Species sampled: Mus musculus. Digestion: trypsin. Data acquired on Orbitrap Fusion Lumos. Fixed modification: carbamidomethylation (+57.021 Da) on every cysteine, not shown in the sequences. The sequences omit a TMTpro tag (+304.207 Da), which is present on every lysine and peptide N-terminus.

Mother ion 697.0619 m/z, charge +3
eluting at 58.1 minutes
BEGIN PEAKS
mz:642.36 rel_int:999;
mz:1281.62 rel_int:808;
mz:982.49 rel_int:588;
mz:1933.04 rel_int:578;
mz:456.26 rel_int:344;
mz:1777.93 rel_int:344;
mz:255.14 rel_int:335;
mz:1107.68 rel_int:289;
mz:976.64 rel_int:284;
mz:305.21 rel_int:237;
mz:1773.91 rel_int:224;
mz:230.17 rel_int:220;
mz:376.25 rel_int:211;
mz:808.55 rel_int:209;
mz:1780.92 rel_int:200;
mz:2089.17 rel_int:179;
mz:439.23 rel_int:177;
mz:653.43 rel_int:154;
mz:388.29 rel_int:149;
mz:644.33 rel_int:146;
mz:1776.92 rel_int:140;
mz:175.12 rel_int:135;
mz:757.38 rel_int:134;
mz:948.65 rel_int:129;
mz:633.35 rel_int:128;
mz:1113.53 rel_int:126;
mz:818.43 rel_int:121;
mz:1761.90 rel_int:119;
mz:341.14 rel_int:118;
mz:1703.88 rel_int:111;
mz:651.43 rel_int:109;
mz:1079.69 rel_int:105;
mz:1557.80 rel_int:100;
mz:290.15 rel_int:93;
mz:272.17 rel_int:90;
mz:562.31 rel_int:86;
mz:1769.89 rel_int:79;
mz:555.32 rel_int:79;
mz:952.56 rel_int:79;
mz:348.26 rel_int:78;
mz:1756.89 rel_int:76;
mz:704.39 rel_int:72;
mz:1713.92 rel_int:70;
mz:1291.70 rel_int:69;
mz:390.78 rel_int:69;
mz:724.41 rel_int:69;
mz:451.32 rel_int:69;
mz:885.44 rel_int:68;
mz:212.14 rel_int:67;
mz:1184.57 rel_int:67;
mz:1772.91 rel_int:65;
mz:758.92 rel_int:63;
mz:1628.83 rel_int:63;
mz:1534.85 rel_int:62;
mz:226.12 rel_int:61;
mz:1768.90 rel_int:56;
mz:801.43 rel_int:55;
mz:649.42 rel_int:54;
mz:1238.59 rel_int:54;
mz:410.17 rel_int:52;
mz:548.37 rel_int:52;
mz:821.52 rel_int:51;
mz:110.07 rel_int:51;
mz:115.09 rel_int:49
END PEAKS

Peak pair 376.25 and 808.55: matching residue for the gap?
The residue matching the gap of 432.30 is lysine (K) with a TMTpro tag, residue mass 432.30.

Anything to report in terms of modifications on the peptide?
No modifications to list.

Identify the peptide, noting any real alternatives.
AKPAMPQDSVPSPR
Reliability: almost certain

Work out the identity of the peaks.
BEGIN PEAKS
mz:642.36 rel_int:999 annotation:y6;
mz:1281.62 rel_int:808 annotation:y12;
mz:982.49 rel_int:588 annotation:y9;
mz:1933.04 rel_int:578 annotation:unknown;
mz:456.26 rel_int:344 annotation:y4;
mz:1777.93 rel_int:344 annotation:unknown;
mz:255.14 rel_int:335 annotation:y2-NH3;
mz:1107.68 rel_int:289 annotation:b5;
mz:976.64 rel_int:284 annotation:b4;
mz:305.21 rel_int:237 annotation:cleaved tag;
mz:1773.91 rel_int:224 annotation:unknown;
mz:230.17 rel_int:220 annotation:unknown;
mz:376.25 rel_int:211 annotation:b1;
mz:808.55 rel_int:209 annotation:b2;
mz:1780.92 rel_int:200 annotation:unknown;
mz:2089.17 rel_int:179 annotation:precursor;
mz:439.23 rel_int:177 annotation:y4-NH3;
mz:653.43 rel_int:154 annotation:unknown;
mz:388.29 rel_int:149 annotation:unknown;
mz:644.33 rel_int:146 annotation:unknown;
mz:1776.92 rel_int:140 annotation:unknown;
mz:175.12 rel_int:135 annotation:y1;
mz:757.38 rel_int:134 annotation:y7;
mz:948.65 rel_int:129 annotation:a4;
mz:633.35 rel_int:128 annotation:unknown;
mz:1113.53 rel_int:126 annotation:y10;
mz:818.43 rel_int:121 annotation:unknown;
mz:1761.90 rel_int:119 annotation:unknown;
mz:341.14 rel_int:118 annotation:int(PQD);
mz:1703.88 rel_int:111 annotation:unknown;
mz:651.43 rel_int:109 annotation:unknown;
mz:1079.69 rel_int:105 annotation:a5;
mz:1557.80 rel_int:100 annotation:unknown;
mz:290.15 rel_int:93 annotation:unknown;
mz:272.17 rel_int:90 annotation:y2;
mz:562.31 rel_int:86 annotation:unknown;
mz:1769.89 rel_int:79 annotation:unknown;
mz:555.32 rel_int:79 annotation:y5;
mz:952.56 rel_int:79 annotation:unknown;
mz:348.26 rel_int:78 annotation:a1;
mz:1756.89 rel_int:76 annotation:unknown;
mz:704.39 rel_int:72 annotation:unknown;
mz:1713.92 rel_int:70 annotation:y13;
mz:1291.70 rel_int:69 annotation:unknown;
mz:390.78 rel_int:69 annotation:unknown;
mz:724.41 rel_int:69 annotation:b8 2+;
mz:451.32 rel_int:69 annotation:unknown;
mz:885.44 rel_int:68 annotation:y8;
mz:212.14 rel_int:67 annotation:unknown;
mz:1184.57 rel_int:67 annotation:y11;
mz:1772.91 rel_int:65 annotation:unknown;
mz:758.92 rel_int:63 annotation:b9-H2O 2+;
mz:1628.83 rel_int:63 annotation:unknown;
mz:1534.85 rel_int:62 annotation:b9;
mz:226.12 rel_int:61 annotation:int(PQ);
mz:1768.90 rel_int:56 annotation:unknown;
mz:801.43 rel_int:55 annotation:unknown;
mz:649.42 rel_int:54 annotation:unknown;
mz:1238.59 rel_int:54 annotation:unknown;
mz:410.17 rel_int:52 annotation:unknown;
mz:548.37 rel_int:52 annotation:unknown;
mz:821.52 rel_int:51 annotation:unknown;
mz:110.07 rel_int:51 annotation:unknown;
mz:115.09 rel_int:49 annotation:unknown
END PEAKS
Probable co-eluting peptide: GAEAANVTGPDGVPVEGSR [z=3] - b3 (562.31); b4 (633.35); y6 (644.33); b5 (704.39); b6 (818.43); b16 (1768.90)